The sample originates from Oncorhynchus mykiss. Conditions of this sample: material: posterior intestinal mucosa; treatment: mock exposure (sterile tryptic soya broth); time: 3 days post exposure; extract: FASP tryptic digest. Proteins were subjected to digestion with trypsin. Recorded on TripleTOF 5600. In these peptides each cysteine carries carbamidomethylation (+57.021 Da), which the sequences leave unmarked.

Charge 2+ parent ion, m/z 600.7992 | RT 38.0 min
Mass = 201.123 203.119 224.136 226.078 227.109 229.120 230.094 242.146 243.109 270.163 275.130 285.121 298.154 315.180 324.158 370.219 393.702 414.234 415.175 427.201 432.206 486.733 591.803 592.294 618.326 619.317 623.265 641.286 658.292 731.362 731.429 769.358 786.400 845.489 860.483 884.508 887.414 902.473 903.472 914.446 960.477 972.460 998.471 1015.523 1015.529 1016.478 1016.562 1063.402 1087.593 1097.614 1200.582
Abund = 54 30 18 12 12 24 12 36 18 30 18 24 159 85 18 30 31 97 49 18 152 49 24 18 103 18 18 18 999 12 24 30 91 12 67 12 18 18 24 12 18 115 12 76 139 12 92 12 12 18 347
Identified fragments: 658.292 = y(5), 1200.582 = precursor, 432.206 = y(3), 972.460 = y(7), 786.400 = y(6), 201.123 = a(2), 415.175 = y(3)-NH3, 486.733 = y(7)++, 393.702 = y(6)++, 769.358 = y(6)-NH3, 229.120 = b(2), 324.158 = internal PEP, 592.294 = precursor-NH3++
Putative IDs:
* DIWKPEPCR 0.80
Precursor neutral mass: 1199.584 Da